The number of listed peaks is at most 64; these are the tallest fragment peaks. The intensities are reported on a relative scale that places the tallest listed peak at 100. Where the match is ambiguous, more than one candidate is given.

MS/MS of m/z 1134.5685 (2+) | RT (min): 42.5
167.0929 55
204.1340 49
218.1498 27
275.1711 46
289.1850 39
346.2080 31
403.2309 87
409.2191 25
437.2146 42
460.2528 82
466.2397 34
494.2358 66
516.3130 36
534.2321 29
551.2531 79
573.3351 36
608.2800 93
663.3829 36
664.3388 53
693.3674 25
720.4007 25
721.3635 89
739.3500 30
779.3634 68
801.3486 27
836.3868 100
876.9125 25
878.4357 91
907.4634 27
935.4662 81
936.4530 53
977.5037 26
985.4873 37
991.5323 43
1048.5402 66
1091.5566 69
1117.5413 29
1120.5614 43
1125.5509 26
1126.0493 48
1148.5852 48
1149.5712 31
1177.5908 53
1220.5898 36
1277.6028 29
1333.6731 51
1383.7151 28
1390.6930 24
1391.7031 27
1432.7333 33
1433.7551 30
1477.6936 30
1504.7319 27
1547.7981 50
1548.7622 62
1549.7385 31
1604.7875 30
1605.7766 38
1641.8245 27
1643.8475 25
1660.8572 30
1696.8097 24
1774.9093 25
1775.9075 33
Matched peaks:
- y2, 218.1498
- y3, 289.1850
- y4, 403.2309
- y5, 516.3130
- y6, 663.3829
- y10, 1091.5566
- y11, 1220.5898
- y12, 1333.6731
- y13, 1432.7333
- y15, 1660.8572
- y16, 1774.9093
- b4, 494.2358
- b5, 608.2800
- b6, 721.3635
- b7, 836.3868
- b8, 935.4662
- b9, 1048.5402
- b10, 1177.5908
- b13, 1477.6936
- b13++, 739.3500
- b15++, 876.9125
- y15-NH3, 1643.8475
- a4, 466.2397
- a6, 693.3674
- a8, 907.4634
- precursor-H2O++, 1125.5509
- precursor-NH3++, 1126.0493
- y16 isotope, 1775.9075
Candidate peptides:
1) LGEH[Carbamidomethyl]NIDVLEGNEQFINAAK, 30%
2) LGEHNID[Carbamidomethyl]VLEGNEQFINAAK, 15%
3) [Carbamidomethyl]-LGEHNIDVLEGNEQFINAAK, 15%
4) LGE[Carbamidomethyl]HNIDVLEGNEQFINAAK, 10%
5) other, 30%
Too few site-determining ions to place the modification firmly.
Neutral mass: 2267.122 Da

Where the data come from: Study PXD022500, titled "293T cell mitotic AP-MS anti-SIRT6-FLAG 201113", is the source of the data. Taxonomy: Homo sapiens. Paclitaxel-arrested 293T cells lysed, anti-FLAG immunoprecipitation, SDS-PAGE, in-gel tryptic digestion; nano-LC C18 120 min gradient, Q Exactive HF-X DDA, ion trap CID MS/MS; Sequest HT/Proteome Discoverer and SAINT scoring. The sample: strain: HEK293T; material: cells; treatment: paclitaxel (mitotic arrest); time: mitosis; medium: DMEM with 10% fetal bovine serum; extract: anti-FLAG immunoprecipitation, in-gel digest. The protein sample was treated with trypsin for digestion. Method used for fragmentation: HCD.